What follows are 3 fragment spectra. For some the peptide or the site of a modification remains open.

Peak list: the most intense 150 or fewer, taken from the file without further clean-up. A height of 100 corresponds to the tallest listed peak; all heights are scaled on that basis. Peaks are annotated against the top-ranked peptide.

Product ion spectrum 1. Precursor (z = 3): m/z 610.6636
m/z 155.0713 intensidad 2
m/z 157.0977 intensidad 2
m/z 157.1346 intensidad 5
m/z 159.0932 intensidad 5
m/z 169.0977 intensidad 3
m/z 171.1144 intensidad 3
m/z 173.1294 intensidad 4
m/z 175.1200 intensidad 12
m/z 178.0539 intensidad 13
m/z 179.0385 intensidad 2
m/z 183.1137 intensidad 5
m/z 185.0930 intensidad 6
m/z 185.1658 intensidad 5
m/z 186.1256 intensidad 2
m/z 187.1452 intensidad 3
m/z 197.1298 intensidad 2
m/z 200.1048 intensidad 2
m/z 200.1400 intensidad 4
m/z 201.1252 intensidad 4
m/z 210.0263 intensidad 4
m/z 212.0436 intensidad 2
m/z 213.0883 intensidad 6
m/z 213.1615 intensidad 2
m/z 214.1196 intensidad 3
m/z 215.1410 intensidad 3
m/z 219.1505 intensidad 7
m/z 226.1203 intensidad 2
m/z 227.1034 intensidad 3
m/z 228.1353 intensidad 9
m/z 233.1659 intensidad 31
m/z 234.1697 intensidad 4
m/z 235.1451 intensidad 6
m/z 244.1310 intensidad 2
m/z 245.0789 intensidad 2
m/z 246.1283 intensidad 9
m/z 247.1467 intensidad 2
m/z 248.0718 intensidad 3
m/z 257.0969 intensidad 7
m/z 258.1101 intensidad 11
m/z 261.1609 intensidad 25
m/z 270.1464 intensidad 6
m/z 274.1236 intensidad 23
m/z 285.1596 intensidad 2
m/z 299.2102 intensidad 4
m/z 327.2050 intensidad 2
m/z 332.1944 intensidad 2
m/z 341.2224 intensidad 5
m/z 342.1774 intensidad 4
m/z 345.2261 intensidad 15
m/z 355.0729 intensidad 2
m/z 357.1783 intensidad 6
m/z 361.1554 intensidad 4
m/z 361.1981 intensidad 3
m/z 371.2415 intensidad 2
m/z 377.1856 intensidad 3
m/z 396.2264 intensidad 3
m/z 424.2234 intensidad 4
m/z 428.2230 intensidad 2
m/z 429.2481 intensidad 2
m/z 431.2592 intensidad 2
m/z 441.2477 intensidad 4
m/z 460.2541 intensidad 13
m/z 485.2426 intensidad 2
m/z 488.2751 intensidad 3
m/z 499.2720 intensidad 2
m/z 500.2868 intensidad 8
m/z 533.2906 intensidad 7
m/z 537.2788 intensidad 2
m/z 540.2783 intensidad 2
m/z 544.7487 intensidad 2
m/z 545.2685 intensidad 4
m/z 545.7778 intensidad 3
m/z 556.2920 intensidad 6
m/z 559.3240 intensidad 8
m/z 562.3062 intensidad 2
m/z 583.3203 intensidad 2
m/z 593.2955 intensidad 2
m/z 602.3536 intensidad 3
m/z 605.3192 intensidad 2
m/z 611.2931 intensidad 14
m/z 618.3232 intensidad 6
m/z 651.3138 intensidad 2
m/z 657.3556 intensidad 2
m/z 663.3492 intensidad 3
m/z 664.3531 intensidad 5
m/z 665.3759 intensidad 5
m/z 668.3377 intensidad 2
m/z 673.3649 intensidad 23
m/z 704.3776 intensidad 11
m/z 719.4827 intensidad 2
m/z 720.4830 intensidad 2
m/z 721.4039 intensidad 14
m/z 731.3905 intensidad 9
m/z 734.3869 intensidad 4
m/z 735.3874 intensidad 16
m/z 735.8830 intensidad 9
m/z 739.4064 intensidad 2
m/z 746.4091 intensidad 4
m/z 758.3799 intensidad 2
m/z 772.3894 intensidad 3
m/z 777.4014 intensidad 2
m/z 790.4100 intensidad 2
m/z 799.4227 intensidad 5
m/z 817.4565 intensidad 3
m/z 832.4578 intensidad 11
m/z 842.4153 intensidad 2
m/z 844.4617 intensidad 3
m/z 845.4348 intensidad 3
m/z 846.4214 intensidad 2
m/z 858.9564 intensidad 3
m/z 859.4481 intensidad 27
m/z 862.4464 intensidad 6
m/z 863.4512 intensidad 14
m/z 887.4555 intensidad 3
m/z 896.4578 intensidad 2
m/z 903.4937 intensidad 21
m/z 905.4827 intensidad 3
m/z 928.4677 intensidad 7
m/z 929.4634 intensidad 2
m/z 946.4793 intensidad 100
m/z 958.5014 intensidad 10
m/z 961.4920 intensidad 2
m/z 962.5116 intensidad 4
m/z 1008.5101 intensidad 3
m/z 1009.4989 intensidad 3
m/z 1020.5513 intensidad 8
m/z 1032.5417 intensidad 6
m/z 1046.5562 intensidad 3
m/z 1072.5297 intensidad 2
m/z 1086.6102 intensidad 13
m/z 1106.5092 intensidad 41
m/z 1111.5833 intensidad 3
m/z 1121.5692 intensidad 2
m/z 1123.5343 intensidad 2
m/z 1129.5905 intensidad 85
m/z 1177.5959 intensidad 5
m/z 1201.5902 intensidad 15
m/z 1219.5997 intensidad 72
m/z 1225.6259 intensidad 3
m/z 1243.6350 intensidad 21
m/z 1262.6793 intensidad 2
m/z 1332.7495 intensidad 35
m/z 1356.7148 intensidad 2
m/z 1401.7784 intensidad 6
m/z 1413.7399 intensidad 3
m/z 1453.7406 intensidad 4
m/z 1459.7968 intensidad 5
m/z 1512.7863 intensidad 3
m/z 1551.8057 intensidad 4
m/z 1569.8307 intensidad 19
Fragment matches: {"175.1200": "y1", "832.4578": "y6", "903.4937": "y7", "1032.5417": "y8", "1129.5905": "y9", "1243.6350": "y10", "1356.7148": "y11", "1413.7399": "y12", "1569.8307": "y14", "858.9564": "y15(2+)", "261.1609": "b2", "1111.5833": "y9-H2O", "556.2920": "y9-H2O(2+)", "1225.6259": "y10-H2O", "1453.7406": "y13-NH3", "233.1659": "a2", "214.1196": "int VGG", "228.1353": "int GGL", "285.1596": "int GLN", "327.2050": "int VGGL", "342.1774": "int GGLN", "234.1697": "a2 M+1"}
ID: IFVGGLNPEATEEK[+57.0215]IR 50%; IFVGGLNPEATEE[+57.0215]KIR 10%
The site of the modification is ambiguous.

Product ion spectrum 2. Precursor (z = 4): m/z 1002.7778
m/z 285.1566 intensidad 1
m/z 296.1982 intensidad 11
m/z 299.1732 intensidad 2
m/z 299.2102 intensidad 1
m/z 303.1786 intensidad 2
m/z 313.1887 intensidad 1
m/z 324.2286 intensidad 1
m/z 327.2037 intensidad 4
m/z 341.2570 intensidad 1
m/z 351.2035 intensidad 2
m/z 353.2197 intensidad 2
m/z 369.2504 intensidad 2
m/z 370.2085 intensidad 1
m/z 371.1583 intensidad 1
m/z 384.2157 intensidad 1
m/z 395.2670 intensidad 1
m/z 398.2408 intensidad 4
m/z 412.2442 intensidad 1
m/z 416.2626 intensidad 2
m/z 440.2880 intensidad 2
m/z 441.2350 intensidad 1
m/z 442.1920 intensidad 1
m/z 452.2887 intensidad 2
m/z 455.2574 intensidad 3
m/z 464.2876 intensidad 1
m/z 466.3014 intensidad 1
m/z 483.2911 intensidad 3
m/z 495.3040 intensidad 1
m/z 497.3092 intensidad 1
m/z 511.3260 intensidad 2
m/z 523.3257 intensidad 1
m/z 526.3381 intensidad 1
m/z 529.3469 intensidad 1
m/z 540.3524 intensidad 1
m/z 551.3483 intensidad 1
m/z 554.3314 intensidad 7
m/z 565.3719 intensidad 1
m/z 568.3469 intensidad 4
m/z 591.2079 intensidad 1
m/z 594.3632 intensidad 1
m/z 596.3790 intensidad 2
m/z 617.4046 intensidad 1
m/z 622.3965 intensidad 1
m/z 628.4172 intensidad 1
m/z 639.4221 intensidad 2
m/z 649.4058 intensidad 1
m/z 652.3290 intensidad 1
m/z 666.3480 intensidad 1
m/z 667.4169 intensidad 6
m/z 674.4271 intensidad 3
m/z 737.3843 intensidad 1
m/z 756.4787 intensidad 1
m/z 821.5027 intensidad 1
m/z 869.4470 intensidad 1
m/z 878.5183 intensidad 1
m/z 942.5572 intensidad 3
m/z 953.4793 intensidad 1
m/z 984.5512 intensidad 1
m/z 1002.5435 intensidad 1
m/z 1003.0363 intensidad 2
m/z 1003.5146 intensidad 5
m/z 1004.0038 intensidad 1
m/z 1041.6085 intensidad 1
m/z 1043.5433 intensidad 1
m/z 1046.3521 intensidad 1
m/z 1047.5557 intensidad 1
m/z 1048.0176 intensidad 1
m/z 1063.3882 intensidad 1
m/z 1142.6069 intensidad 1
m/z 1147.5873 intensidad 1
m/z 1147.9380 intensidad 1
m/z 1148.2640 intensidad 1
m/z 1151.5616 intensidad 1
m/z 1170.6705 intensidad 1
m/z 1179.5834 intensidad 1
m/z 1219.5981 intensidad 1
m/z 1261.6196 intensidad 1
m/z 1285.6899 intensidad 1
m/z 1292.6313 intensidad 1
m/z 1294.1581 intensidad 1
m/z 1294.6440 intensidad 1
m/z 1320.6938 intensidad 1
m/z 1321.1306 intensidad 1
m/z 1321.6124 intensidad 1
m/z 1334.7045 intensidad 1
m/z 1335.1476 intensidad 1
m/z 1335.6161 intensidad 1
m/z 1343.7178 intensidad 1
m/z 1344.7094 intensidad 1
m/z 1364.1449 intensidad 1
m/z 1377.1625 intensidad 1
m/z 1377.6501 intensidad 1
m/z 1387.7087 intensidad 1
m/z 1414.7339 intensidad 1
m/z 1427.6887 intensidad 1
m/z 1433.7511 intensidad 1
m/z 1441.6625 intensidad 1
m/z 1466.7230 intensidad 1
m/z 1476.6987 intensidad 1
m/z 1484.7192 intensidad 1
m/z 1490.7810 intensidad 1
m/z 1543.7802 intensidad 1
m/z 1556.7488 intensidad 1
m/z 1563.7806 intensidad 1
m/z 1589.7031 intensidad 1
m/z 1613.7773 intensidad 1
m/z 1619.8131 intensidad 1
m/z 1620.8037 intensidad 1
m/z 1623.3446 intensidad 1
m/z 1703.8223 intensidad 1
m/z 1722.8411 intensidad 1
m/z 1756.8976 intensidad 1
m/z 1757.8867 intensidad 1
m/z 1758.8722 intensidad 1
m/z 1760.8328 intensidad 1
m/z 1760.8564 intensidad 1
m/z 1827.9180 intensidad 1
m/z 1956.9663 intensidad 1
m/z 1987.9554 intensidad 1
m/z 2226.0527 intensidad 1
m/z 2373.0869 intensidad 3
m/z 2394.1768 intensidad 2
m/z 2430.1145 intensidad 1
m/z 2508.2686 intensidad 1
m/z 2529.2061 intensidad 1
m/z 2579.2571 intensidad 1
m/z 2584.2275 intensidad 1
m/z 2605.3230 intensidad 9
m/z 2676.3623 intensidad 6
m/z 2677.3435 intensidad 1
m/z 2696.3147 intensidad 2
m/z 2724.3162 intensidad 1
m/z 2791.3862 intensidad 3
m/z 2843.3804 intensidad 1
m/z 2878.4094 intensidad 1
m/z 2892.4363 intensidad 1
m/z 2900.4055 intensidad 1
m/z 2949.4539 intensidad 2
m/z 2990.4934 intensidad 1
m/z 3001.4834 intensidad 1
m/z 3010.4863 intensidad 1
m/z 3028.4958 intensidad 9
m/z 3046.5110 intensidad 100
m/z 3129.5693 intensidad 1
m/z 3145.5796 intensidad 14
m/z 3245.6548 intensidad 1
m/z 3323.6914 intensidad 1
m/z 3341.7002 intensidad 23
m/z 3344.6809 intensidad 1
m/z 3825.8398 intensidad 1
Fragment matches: no ion series assigned
ID: no reliable match

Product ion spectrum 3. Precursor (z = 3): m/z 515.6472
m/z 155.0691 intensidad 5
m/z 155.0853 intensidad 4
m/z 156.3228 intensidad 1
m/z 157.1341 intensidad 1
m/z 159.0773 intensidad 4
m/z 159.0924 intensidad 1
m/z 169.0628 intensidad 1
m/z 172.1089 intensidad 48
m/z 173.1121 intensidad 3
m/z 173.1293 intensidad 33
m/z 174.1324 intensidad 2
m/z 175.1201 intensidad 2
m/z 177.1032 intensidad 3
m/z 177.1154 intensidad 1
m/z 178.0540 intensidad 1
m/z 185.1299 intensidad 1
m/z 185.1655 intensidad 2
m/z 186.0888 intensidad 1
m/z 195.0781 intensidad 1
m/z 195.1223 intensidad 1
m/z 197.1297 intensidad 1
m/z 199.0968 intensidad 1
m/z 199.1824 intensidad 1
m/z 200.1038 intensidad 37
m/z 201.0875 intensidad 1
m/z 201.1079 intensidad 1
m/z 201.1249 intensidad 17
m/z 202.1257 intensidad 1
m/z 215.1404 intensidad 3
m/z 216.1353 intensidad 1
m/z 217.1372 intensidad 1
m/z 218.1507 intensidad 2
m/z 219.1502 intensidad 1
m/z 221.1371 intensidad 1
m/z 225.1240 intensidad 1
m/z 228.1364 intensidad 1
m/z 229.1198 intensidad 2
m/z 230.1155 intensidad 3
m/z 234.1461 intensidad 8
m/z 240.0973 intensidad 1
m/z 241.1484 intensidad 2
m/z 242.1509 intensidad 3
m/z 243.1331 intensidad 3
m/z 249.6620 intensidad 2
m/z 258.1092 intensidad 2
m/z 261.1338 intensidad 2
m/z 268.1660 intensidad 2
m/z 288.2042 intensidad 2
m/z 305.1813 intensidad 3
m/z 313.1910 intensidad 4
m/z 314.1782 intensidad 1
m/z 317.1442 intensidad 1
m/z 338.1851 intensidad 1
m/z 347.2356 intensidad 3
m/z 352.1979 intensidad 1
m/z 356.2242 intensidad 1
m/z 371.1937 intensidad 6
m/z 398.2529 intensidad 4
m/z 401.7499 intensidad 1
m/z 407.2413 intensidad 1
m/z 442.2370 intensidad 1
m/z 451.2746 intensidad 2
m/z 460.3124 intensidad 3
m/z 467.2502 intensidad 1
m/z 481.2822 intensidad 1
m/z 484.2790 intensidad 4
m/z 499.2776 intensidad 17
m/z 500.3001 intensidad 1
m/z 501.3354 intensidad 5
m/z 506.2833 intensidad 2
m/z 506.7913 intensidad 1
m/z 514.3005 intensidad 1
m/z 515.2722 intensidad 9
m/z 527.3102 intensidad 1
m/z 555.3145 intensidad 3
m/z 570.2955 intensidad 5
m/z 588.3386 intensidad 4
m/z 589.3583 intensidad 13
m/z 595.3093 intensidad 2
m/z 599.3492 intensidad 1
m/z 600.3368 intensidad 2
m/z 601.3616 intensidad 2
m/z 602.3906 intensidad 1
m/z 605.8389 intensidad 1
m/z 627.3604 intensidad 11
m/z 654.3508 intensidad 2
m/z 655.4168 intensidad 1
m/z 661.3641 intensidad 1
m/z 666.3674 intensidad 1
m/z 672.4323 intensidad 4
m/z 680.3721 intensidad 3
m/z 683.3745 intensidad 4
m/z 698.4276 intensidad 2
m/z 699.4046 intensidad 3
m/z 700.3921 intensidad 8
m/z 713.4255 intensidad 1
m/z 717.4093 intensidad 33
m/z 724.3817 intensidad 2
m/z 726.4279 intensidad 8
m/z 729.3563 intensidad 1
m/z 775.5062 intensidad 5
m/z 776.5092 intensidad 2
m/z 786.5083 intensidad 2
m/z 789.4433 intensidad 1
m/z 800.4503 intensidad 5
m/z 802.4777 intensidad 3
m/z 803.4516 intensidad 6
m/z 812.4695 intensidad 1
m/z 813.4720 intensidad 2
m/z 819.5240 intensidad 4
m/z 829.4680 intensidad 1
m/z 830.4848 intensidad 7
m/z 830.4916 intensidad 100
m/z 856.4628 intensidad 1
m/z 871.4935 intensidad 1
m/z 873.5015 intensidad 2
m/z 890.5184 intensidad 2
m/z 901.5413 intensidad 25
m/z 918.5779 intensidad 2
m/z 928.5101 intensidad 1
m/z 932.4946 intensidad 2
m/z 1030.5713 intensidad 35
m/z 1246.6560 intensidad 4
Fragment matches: {"218.1507": "y2", "501.3354": "y5", "672.4323": "y6", "819.5240": "y7", "918.5779": "y8", "398.2529": "b3", "627.3604": "b5", "314.1782": "b5(2+)", "726.4279": "b6", "873.5015": "b7", "201.1249": "y2-NH3", "655.4168": "y6-NH3", "802.4777": "y7-NH3", "401.7499": "y7-NH3(2+)", "901.5413": "y8-NH3", "451.2746": "y8-NH3(2+)", "481.2822": "b4-H2O", "241.1484": "b4-H2O(2+)", "305.1813": "b5-H2O(2+)", "856.4628": "b7-NH3", "599.3492": "b10-NH3(2+)", "202.1257": "y2-NH3 M+1"}
ID: RLQTQVFK[+43.0058]LGLAK 85%

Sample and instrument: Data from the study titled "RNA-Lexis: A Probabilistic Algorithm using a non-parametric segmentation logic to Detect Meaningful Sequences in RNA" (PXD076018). The biological source of the sample is Homo sapiens. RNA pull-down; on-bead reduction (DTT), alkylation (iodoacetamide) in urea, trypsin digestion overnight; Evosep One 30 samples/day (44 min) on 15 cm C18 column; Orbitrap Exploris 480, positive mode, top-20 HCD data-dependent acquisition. Peptides were generated by digestion with trypsin. Data were collected on Orbitrap Exploris 480. Fragments with a clear isotope pattern were recalculated as singly charged ions.